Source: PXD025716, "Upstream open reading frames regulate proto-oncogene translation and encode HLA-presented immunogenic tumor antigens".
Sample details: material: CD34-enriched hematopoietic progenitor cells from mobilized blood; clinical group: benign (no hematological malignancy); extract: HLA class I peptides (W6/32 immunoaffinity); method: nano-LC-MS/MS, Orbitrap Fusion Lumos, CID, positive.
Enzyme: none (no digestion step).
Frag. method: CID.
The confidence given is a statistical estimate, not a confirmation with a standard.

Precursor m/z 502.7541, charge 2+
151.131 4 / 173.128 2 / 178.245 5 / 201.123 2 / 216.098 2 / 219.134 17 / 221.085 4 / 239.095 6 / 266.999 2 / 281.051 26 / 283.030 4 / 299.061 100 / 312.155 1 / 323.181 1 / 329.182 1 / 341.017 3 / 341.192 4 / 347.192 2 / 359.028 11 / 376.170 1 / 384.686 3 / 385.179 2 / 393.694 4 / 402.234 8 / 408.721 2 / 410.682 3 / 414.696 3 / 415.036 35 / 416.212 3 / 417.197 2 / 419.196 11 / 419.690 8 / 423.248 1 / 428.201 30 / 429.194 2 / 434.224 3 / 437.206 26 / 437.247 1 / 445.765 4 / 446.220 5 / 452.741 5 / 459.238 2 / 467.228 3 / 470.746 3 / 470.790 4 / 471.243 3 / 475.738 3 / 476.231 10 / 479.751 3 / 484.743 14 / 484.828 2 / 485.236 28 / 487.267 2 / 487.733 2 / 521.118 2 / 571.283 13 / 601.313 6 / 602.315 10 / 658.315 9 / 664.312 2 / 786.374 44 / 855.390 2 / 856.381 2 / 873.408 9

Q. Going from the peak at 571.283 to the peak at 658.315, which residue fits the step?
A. A gap of 87.032 fits serine (S), residue mass 87.032.

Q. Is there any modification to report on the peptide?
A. Negative.

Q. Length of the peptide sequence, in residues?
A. Residues: 9.

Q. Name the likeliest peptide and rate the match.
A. SPRTESQSL
Confidence: near certain, 99%
Alternatives: none in contention

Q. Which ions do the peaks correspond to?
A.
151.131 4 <?> / 173.128 2 <?> / 178.245 5 <?> / 201.123 2 <y2-H2O> / 216.098 2 <?> / 219.134 17 <y2> / 221.085 4 <?> / 239.095 6 <?> / 266.999 2 <?> / 281.051 26 <?> / 283.030 4 <?> / 299.061 100 <?> / 312.155 1 <?> / 323.181 1 <b3-H2O> / 329.182 1 <y3-H2O> / 341.017 3 <?> / 341.192 4 <b3> / 347.192 2 <y3> / 359.028 11 <?> / 376.170 1 <?> / 384.686 3 <b7-H2O²⁺> / 385.179 2 <b7-NH3²⁺> / 393.694 4 <b7²⁺> / 402.234 8 <?> / 408.721 2 <?> / 410.682 3 <?> / 414.696 3 <?> / 415.036 35 <?> / 416.212 3 <y4-H2O> / 417.197 2 <y4-NH3> / 419.196 11 <?> / 419.690 8 <?> / 423.248 1 <?> / 428.201 30 <b8-H2O²⁺> / 429.194 2 <?> / 434.224 3 <y4> / 437.206 26 <b8²⁺> / 437.247 1 <?> / 445.765 4 <?> / 446.220 5 <?> / 452.741 5 <?> / 459.238 2 <y8²⁺> / 467.228 3 <?> / 470.746 3 <?> / 470.790 4 <?> / 471.243 3 <?> / 475.738 3 <?> / 476.231 10 <?> / 479.751 3 <?> / 484.743 14 <?> / 484.828 2 <?> / 485.236 28 <?> / 487.267 2 <?> / 487.733 2 <?> / 521.118 2 <?> / 571.283 13 <b5> / 601.313 6 <?> / 602.315 10 <?> / 658.315 9 <b6> / 664.312 2 <y6> / 786.374 44 <b7> / 855.390 2 <b8-H2O> / 856.381 2 <b8-NH3> / 873.408 9 <b8>

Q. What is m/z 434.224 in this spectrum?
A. mz=434.224; ion=y4; description=the last 4 residues (SQSL), charge 1+

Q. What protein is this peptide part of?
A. Histone-lysine N-methyltransferase SETD5 (SETD5, Q9C0A6), residues 1246 to 1254.